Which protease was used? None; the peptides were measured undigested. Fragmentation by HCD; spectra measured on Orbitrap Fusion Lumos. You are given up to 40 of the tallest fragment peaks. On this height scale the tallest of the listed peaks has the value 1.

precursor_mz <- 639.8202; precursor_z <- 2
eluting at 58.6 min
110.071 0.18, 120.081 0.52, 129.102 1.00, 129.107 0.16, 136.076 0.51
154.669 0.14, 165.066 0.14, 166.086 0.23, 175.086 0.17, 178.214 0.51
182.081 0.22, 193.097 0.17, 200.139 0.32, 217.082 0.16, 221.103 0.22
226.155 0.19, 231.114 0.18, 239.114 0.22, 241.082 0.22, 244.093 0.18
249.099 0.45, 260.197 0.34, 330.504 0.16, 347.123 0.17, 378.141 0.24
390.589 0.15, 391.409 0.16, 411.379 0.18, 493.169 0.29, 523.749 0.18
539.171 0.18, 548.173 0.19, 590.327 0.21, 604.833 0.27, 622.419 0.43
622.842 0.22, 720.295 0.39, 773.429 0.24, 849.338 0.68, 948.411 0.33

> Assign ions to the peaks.
110.071 = imm. H, 221.103 = a2, 249.099 = b2, 260.197 = y2, 378.141 = b3, 493.169 = b4, 720.295 = b6, 849.338 = b7, 948.411 = b8

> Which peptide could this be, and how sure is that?
(pyro)-QHEDLNEVAKL
P(correct): 99%

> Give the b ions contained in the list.
b2, b3, b4, b6, b7 and b8.

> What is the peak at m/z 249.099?
At m/z 249.099: b2, corresponding to the first 2 residues (QH), charge 1+.

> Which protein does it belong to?
Apoptosis-inducing factor 1, mitochondrial (AIFM1, O95831), residues 597 to 607.